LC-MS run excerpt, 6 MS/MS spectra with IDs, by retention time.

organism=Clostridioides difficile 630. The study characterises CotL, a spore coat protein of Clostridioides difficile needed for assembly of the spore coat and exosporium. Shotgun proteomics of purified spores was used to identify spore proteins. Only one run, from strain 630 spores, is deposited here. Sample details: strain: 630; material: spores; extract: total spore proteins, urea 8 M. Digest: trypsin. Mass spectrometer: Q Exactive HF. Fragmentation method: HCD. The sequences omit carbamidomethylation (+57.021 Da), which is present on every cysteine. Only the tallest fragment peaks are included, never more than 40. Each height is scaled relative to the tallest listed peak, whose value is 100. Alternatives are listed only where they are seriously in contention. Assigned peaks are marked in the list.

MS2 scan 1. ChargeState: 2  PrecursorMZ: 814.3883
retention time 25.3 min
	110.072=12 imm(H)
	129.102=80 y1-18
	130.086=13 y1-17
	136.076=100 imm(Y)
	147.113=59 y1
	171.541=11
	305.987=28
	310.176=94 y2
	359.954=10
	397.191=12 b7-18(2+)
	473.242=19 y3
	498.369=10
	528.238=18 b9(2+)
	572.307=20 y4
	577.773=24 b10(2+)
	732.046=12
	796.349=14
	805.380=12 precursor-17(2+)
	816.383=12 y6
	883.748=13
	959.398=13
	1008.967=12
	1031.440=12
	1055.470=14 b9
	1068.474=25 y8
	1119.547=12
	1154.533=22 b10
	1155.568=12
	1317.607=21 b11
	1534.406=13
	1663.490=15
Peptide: KTESLHDEDVYYK with an M+1 precursor
Confidence: 99%
Modified residues: none
Elemental formula: C72H107N17O26
Calculated monoisotopic mass: 1625.7573 Da
Explained intensity: 75%
Species: Clostridioides difficile
Residues whose order the peaks leave open: K1-L5, H6-D7, E8-D9

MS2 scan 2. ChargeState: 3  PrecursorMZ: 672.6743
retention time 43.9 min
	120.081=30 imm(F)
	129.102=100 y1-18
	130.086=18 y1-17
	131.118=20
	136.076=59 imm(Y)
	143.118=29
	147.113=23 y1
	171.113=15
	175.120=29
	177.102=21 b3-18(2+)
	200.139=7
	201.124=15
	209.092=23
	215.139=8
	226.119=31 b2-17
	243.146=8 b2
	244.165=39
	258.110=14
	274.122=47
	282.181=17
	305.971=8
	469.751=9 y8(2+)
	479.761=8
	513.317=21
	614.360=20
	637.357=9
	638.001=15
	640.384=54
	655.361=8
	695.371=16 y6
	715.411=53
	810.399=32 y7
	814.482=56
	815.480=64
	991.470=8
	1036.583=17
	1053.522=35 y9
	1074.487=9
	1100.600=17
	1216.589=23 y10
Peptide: NKQEISVYDKDISNSFK with an M+1 precursor
Confidence: 90%
Modified residues: none
Elemental formula: C88H139N23O31
Calculated monoisotopic mass: 2014.0007 Da
Explained intensity: 39%
Species: Clostridioides difficile
Residues whose order the peaks leave open: N1-K2, Q3-V7, I12-F16

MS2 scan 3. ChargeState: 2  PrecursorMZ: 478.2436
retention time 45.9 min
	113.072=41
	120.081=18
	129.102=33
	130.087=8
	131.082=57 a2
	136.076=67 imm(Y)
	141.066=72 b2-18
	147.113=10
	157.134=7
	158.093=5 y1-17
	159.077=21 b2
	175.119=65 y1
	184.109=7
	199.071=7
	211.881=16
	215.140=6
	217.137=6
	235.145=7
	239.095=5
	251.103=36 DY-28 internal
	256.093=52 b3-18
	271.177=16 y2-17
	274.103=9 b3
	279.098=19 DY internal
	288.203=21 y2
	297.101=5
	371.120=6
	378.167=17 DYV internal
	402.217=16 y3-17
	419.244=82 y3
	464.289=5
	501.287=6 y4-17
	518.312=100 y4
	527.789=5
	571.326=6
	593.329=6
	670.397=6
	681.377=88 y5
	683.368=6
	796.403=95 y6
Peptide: GTDYVMLR with an M+1 precursor
Confidence: 90%
Modified residues: none
Elemental formula: C41H67N11O13S
Calculated monoisotopic mass: 953.4641 Da
Explained intensity: 80%
Species: Clostridioides difficile
Residues whose order the peaks leave open: G1-T2

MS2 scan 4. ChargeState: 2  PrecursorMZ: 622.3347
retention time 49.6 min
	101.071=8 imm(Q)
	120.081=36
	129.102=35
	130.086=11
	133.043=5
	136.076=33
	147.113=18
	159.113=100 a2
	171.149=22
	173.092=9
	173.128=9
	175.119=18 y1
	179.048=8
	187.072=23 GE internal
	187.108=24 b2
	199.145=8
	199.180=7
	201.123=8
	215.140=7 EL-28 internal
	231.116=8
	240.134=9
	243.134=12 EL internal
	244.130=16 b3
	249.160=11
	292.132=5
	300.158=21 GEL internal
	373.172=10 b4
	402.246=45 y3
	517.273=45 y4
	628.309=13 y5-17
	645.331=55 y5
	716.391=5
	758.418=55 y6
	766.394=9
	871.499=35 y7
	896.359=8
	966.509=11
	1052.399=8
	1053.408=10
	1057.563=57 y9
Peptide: SVGELLQN[Deamidated]QVR
Confidence: 95%
Modified residues: deamidation on N8
Elemental formula: C52H90N16O19
Calculated monoisotopic mass: 1242.6568 Da
Mass error: -1.6 ppm
Explained intensity: 65%
Species: Clostridioides difficile
Residues whose order the peaks leave open: S1-V2, Q9-V10

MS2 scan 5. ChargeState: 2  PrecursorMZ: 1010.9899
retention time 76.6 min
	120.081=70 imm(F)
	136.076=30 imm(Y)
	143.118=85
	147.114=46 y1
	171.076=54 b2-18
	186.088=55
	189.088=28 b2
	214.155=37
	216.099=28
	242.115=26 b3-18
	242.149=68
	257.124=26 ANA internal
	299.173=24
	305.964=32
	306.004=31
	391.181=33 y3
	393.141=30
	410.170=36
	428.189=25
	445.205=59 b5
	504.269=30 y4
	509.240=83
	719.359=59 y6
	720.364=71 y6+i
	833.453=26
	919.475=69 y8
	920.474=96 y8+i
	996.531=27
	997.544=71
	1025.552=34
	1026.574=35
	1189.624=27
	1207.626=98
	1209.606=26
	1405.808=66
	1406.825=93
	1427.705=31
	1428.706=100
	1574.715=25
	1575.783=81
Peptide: STANAFGYSSISLSQLDEK with an M+3 precursor
Confidence: 85%
Alternatives: something unlisted, probability 15%
Modified residues: none
Elemental formula: C87H136N22O33
Calculated monoisotopic mass: 2016.9640 Da
Explained intensity: 35%
Species: Clostridioides difficile
Residues whose order the peaks leave open: S1-T2, A3-A5, F6-I11, S12-L13, S14-Q15, D17-E18

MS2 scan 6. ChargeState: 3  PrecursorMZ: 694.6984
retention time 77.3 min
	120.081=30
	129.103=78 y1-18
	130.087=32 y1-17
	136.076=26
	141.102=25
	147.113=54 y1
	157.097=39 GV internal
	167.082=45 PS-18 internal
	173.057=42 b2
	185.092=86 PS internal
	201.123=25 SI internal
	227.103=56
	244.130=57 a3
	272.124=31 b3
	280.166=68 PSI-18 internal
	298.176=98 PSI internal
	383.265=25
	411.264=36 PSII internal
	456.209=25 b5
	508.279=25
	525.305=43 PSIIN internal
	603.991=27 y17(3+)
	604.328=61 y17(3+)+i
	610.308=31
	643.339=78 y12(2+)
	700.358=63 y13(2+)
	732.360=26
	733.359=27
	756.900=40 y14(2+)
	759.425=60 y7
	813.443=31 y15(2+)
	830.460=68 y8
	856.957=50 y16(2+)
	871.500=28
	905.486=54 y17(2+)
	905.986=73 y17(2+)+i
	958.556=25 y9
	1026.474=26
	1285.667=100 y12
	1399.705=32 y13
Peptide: DGVPSIINPDDKAGLEEAIK with an M+1 precursor
Confidence: 99%
Modified residues: none
Elemental formula: C90H149N23O33
Calculated monoisotopic mass: 2080.0688 Da
Explained intensity: 82%
Species: Clostridioides difficile
Residues whose order the peaks leave open: D1-G2, P9-D11, G14-I19